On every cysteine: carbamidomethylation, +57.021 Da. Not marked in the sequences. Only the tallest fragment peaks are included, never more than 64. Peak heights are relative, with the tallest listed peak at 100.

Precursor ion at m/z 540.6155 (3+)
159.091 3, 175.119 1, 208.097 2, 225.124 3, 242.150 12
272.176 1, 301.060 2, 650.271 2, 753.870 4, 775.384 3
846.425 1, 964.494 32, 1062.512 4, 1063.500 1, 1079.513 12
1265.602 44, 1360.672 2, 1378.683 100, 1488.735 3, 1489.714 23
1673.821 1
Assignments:
- imm. W, 159.091
- y(1), 175.119
- b(2)-NH3, 225.124
- b(2), 242.150
- y(12)²⁺, 753.870
- y(6)-NH3, 775.384
- y(7)-NH3, 846.425
- y(8), 964.494
- y(9), 1079.513
- y(10), 1265.602
- y(11)-H2O, 1360.672
- y(11), 1378.683
- y(12)-H2O, 1488.735
- y(12)-NH3, 1489.714
First choice: LQLWDTAGQERFR - 0.40; alternatively LQIWDTAGQERFR - 0.40; alternatively IQLWDTAGQERFR - 0.20

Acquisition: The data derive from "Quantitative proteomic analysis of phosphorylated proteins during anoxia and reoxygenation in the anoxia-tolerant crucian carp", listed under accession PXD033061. The sample was taken from Carassius carassius. Conditions of this sample: material: brain; extract: phosphopeptides (TiO2 enrichment). The enzyme used for digestion was trypsin. Data were collected on Q Exactive.